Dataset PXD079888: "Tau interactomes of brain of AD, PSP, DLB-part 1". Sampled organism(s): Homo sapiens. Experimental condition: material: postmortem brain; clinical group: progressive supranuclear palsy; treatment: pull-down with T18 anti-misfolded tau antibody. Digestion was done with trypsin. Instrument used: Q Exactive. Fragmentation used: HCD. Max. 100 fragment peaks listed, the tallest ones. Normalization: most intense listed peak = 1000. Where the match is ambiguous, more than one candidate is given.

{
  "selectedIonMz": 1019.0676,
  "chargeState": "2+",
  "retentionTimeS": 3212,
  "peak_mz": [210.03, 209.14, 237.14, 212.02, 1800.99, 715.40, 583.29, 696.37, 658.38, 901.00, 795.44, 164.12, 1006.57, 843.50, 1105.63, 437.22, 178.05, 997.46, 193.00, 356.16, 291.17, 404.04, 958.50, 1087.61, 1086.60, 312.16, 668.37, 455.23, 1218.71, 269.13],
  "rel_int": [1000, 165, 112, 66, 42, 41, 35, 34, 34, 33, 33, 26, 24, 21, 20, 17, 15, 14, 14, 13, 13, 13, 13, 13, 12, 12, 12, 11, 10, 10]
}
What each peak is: 209.14 -> a2 | 237.14 -> b2 | 269.13 -> internal PGGG | 291.17 -> y2 | 312.16 -> internal PVD | 356.16 -> internal PGGGS | 455.23 -> internal PGGGSV | 715.40 -> y6 | 843.50 -> y7 | 901.00 -> y17++ | 1006.57 -> y8 | 1087.61 -> y9-H2O | 1105.63 -> y9 | 1218.71 -> y10 | 1800.99 -> y17
Top candidate: HVPGGGSVQIVYKPVDLSK(cam) 15% / HVPGGGSVQIVYKPVD(cam)LSK 10% / HVPGGGSVQIVYK(cam)PVDLSK 5%
Same sequence; the site is what is uncertain.